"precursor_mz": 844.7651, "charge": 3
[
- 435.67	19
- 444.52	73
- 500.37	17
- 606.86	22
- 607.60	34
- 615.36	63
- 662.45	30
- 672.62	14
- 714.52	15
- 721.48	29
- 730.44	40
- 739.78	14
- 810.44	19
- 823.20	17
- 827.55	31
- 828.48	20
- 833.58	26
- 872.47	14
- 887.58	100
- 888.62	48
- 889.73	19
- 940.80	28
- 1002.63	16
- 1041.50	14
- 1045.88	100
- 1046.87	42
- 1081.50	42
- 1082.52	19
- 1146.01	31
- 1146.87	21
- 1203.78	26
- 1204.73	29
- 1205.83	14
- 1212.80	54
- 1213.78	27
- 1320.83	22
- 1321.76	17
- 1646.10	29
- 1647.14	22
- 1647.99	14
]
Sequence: NQEAPIHVSNVMPLDPKTGEVTR
Estimated probability: 0.99
Alternatives: none
Mods: none
Formula: C108H178N32O36S
Calculated monoisotopic mass: 2531.2802 Da
Precursor error: -2.7 ppm
Share of listed intensity explained: 53%
From protein: Large ribosomal subunit protein uL24 (rplX, P0CI78)
Taxon: Bacillus subtilis
Neutral mass: 2531.273 Da
Labelled peaks: y8++ = 444.52 | y11++ = 606.86 | y6+ = 662.45 | y12++ = 672.62 | y20+++ = 721.48 | y8+ = 887.58 | y8+ iso1 = 888.62 | y17++ = 940.80 | y9+ = 1002.63 | y19++ = 1045.88 | y20++ = 1081.50 | y21++ = 1146.01 | y11+ = 1212.80 | y11+ iso1 = 1213.78 | b12+ = 1320.83 | b12+ iso1 = 1321.76

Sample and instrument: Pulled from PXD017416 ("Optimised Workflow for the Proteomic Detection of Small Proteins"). The sample derives from Bacillus subtilis subsp. subtilis str. 168. Experimental condition: strain: 168 trp+; material: cells (intracellular proteins); extract: Arg-C digest; method: LTQ Orbitrap Elite, CID. Fragmentation mode: CID. Expect fragment mass errors of up to 0.5 m/z.